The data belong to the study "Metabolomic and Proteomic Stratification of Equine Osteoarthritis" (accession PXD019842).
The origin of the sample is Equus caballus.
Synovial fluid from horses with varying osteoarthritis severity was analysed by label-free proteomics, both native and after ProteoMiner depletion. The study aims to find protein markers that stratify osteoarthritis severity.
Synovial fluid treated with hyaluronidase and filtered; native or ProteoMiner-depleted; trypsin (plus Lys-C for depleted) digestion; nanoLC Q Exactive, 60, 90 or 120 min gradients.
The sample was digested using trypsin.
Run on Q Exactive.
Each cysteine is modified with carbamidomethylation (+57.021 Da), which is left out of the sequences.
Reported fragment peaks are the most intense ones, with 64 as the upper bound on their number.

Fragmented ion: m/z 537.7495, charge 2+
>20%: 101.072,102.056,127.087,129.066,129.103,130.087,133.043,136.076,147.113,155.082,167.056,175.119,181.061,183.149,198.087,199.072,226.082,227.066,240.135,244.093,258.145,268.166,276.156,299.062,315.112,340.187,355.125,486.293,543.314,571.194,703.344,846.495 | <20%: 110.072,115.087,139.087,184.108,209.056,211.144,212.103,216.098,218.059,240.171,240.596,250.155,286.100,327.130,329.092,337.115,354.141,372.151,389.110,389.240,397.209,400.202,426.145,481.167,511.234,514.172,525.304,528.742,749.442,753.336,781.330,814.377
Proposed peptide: QDQCGPLEK, 99%
Matched intensity: 68%
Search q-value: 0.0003
Taxon: Equus caballus
Matched peaks:
101.072	a1
102.056	immonium E
127.087	int GP-CO
129.103	y1-H2O
130.087	y1-NH3
133.043	immonium C(cam)
147.113	y1
155.082	int GP
183.149	int PL-CO
211.144	int PL
216.098	a2
218.059	int CG
226.082	b2-H2O
227.066	b2-NH3
244.093	b2
258.145	y2-H2O
268.166	int GPL
276.156	y2
315.112	int CGP
340.187	int PLE
354.141	b3-H2O
355.125	b3-NH3
372.151	b3
389.240	y3
397.209	int GPLE
486.293	y4
514.172	b4-H2O
525.304	y5-H2O
528.742	parent-H2O^2+
543.314	y5
571.194	b5-H2O
703.344	y6
781.330	b7-H2O
814.377	y7-NH3